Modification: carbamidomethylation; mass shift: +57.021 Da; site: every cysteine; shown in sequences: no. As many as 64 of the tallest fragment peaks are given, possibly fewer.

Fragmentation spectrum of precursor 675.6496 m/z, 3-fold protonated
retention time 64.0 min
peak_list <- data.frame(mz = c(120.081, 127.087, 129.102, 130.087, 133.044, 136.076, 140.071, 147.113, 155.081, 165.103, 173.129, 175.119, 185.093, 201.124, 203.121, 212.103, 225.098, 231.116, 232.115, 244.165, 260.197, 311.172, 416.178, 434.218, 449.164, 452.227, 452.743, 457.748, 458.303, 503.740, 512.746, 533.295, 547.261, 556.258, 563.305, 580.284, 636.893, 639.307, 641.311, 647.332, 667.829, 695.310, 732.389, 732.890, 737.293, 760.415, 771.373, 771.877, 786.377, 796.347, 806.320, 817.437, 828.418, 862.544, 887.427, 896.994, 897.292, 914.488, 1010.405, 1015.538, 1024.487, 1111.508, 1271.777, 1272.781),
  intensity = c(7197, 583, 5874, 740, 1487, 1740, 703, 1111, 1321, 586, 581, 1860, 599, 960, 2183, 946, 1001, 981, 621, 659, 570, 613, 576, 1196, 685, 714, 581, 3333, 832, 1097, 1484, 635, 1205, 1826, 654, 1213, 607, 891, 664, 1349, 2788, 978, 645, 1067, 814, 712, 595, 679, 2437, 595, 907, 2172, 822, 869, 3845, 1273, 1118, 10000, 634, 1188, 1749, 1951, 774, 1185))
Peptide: CKDFADCLTPGLNVCVR [99%]
Modified residues: only the fixed ones | Chemical formula: C84H137N25O27S3 | Precursor mass error: -0.4 ppm | Explained intensity: 36% | From protein: Complement component C7 (c7a, A0A8C4FDD5) | Location: 835-851 | Measured neutral mass: 2023.927 Da | Order not fixed by the main ion series: C1-D6, N13-V14, C15-V16
Ions assigned:
m/z 120.081: imm F
m/z 133.044: a1
m/z 175.119: y1
m/z 434.218: y3
m/z 449.164: b7(2+)
m/z 457.748: y8(2+)
m/z 641.311: internal PGLNVC
m/z 647.332: y5
m/z 737.293: b6
m/z 760.415: y6
m/z 817.437: y7
m/z 914.488: y8
m/z 1010.405: b8
m/z 1015.538: y9

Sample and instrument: The sample comes from Dicentrarchus labrax. Recorded for this sample: material: blood serum. For digestion, trypsin was used. The spectra were recorded on Orbitrap Exploris 480.